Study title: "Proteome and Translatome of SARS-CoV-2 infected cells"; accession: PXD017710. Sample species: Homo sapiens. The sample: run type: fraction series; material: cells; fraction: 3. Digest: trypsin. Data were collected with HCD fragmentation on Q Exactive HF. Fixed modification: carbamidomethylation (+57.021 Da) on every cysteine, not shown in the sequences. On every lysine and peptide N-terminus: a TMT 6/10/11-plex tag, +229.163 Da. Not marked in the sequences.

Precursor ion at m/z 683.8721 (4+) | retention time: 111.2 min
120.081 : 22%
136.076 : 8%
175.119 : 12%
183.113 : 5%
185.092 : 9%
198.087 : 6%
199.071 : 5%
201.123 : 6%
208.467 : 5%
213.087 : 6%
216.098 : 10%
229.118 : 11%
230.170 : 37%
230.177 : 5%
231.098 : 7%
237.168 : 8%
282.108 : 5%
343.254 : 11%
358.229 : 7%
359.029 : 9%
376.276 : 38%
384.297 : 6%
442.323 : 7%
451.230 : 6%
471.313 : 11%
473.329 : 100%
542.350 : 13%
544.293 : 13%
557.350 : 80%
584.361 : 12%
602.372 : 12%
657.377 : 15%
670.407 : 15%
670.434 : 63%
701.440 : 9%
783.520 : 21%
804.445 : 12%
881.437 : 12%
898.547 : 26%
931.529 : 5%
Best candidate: IVDIIDTTGSGDVNTATEVEPK [99%]
Error: +2.2 ppm; Share of listed intensity explained: 71%; From protein: Tripeptidyl-peptidase 2 (TPP2, P29144); Position in protein: 64-85; Protein's organism: Homo sapiens; Residues whose order the peaks leave open: T7-A16, T17-E18
Peak labels:
| m/z | ion |
|---|---|
| 198.09 | NT-H2O internal |
| 201.12 | DI-CO internal |
| 213.09 | TE-H2O internal |
| 216.10 | NT internal |
| 229.12 | DI internal |
| 230.17 | cleaved tag |
| 231.10 | TE internal |
| 237.17 | y2^2+ |
| 343.25 | b1 |
| 376.28 | y1 |
| 442.32 | b2 |
| 473.33 | y2 |
| 557.35 | b3 |
| 584.36 | y3-H2O |
| 602.37 | y3 |
| 670.43 | b4 |
| 701.44 | y4 |
| 783.52 | b5 |
| 898.55 | b6 |
| 931.53 | y6 |